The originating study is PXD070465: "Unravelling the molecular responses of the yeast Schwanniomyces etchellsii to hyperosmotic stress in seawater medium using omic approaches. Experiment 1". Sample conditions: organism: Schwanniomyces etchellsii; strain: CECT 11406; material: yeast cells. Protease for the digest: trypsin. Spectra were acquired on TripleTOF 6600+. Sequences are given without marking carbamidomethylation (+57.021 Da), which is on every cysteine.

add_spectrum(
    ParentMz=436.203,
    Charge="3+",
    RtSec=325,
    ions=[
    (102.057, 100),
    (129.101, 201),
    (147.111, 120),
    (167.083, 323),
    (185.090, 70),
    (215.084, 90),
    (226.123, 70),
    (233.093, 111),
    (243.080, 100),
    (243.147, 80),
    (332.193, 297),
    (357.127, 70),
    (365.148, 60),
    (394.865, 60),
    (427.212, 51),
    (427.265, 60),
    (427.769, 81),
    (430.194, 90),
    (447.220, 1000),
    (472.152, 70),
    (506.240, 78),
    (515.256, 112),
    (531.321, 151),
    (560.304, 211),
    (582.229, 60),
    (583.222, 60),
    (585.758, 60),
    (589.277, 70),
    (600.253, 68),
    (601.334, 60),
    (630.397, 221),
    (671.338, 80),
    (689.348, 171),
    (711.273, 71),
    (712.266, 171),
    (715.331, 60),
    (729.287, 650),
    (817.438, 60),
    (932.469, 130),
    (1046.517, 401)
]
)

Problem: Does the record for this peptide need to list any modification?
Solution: No, there is none to report.

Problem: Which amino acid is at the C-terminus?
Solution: Lysine (K)

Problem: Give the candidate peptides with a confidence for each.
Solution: EMNDKEIDGQK
Confidence: near certain

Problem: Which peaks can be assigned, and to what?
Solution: 447.220 y4, 729.287 b6-H2O, 1046.517 y9, 332.193 y3, 560.304 y5, 129.101 y1-H2O, 689.348 y6, 932.469 y8, 147.111 y1, 233.093 a2, 102.057 a1, 243.080 b2-H2O, 671.338 y6-H2O, 357.127 b3-H2O, 472.152 b4-H2O, 589.277 y10++, 365.148 b6-H2O++, 817.438 y7

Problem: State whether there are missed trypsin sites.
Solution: It contains 1, located after K5.

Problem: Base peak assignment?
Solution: Ion: y4. m/z: 447.220. Corresponds to the last 4 residues (DGQK), charge 1+.

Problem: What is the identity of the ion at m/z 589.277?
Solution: Assignment for m/z 589.277: y10++, i.e. the last 10 residues (MNDKEIDGQK), charge 2+.

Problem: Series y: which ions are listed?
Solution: y1, y3, y4, y5, y6, y7, y8, y9 and y10.